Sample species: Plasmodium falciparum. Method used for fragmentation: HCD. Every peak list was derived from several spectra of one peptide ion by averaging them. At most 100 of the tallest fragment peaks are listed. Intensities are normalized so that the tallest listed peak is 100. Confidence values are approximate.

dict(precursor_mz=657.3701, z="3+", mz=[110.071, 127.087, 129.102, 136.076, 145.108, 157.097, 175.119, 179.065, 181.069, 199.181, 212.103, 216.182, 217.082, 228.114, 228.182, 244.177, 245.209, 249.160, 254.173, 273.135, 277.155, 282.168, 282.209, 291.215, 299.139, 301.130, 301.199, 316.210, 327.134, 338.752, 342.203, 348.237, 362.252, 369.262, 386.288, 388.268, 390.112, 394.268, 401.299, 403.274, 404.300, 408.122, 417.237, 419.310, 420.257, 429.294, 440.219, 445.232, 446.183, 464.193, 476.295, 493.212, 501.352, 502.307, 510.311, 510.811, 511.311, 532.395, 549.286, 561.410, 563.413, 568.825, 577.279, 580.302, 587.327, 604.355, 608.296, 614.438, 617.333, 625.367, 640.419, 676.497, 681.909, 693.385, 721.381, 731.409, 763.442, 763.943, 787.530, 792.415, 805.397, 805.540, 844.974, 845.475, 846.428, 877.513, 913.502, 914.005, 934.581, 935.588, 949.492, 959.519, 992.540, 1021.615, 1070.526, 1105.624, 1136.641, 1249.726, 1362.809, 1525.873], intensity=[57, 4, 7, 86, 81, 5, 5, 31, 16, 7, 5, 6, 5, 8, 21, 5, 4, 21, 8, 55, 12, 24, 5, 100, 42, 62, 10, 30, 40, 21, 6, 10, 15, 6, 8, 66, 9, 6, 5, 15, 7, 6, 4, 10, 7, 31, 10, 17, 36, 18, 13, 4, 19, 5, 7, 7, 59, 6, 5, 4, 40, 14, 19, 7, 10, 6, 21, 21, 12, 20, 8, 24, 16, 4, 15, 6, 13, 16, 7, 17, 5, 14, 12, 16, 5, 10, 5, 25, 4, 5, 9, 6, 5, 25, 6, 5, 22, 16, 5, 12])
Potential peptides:
#1 [iTRAQ4plex]-HYYLLDSEELK[iTRAQ4plex]K[iTRAQ4plex] - 99%
Intensity explained: 57%; Bonds covered: 11 of 11; Residues whose order the peaks leave open: none
What each peak is: 291.215 = y1; 563.413 = y2; 282.209 = y2++; 676.497 = y3; 338.752 = y3++; 805.540 = y4; 403.274 = y4++; 934.581 = y5; 1021.615 = y6; 511.311 = y6++; 1136.641 = y7; 568.825 = y7++; 1249.726 = y8; 625.367 = y8++; 1362.809 = y9; 681.909 = y9++; 1525.873 = y10; 763.442 = y10++; 844.974 = y11++; 282.168 = b1; 445.232 = b2; 608.296 = b3; 721.381 = b4; 949.492 = b6; 787.530 = y4-H2O; 394.268 = y4-H2O++; 502.307 = y6-H2O++; 254.173 = a1; 417.237 = a2; 580.302 = a3; 693.385 = a4; 217.082 = SE internal; 249.160 = YL-CO internal; 277.155 = YL internal; 299.139 = YY-CO internal; 327.134 = YY internal; 342.203 = LLD internal; 386.288 = LK[iTRAQ4plex] internal; 440.219 = YYL internal; 110.071 = H immonium; 136.076 = Y immonium; 145.108 = cleaved tag; 763.943 = y10++ isotope; 845.475 = y11++ isotope; 935.588 = y5 isotope